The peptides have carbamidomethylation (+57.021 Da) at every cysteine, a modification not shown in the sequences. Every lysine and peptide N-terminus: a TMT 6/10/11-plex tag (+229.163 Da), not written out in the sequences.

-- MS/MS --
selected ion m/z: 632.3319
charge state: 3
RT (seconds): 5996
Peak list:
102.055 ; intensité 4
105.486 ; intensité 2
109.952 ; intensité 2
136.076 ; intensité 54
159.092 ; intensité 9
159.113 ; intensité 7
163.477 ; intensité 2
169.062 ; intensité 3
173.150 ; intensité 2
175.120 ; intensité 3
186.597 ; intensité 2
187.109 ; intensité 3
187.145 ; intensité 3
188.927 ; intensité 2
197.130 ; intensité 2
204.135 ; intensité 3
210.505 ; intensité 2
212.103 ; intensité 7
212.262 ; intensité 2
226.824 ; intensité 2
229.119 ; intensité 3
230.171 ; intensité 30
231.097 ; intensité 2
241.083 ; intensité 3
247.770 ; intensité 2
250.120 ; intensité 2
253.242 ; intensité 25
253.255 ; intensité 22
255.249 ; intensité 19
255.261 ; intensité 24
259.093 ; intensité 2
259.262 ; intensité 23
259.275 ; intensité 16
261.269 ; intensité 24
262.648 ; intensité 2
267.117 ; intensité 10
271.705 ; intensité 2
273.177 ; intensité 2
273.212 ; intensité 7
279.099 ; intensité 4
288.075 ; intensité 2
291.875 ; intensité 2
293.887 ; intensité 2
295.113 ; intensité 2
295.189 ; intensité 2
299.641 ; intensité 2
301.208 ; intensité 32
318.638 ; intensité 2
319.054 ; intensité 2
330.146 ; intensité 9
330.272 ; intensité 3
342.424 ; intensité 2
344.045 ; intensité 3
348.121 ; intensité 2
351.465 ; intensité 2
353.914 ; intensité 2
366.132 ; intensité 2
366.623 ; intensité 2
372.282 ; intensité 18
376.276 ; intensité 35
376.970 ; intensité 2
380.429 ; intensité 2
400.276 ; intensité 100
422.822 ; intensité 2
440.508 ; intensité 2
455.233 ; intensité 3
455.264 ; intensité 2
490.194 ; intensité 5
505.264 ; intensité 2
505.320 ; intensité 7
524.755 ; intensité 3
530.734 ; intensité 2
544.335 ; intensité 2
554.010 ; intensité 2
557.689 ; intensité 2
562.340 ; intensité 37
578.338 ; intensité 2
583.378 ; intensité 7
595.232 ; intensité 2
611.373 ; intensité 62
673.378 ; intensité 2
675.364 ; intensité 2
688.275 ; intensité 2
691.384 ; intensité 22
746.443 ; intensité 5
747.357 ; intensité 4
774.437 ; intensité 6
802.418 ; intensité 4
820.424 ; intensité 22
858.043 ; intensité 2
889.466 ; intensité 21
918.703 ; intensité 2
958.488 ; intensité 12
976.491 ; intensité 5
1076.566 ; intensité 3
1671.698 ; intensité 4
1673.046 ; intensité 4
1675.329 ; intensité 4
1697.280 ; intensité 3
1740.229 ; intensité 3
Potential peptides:
* AVPNYDSVEEGEK: high
PTMs: only the fixed ones
Elemental formula: C77[13C]8H133N17[15N]2O29
Monoisotopic mass: 1893.9726 Da
Precursor error: +0.7 ppm
Bonds covered: 11 of 12
Protein match: Peroxisomal multifunctional enzyme type 2 (MGAL_10B024221, A0A8B6HP91)
Residues the ladder does not order: P3-N4
Fragment annotation: 102.06: Imm-E, 136.08: Imm-Y, 159.11: internal SV-CO, 187.11: internal SV, 197.13: internal VP, 212.10: internal PN, 229.12: internal VE, 230.17: cleaved tag, 231.10: internal EE-CO, 241.08: internal EE-H2O, 259.09: internal EE, 273.21: a1+, 279.10: internal YD, 301.21: b1+, 348.12: internal YDS-H2O, 366.13: internal YDS, 372.28: a2+, 376.28: y1+, 400.28: b2+, 490.19: internal PNYD, 505.32: y2+, 544.34: y3-H2O+, 562.34: y3+, 583.38: a4+, 611.37: b4+, 673.38: y4-H2O+, 691.38: y4+, 746.44: a5+, 774.44: b5+, 802.42: y5-H2O+, 820.42: y5+, 889.47: b6+, 958.49: b7-H2O+, 976.49: b7+

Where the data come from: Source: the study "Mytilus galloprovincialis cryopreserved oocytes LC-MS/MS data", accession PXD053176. organism=Mytilus galloprovincialis. Protease for the digest: trypsin. Mass spectrometer: LTQ Orbitrap Elite.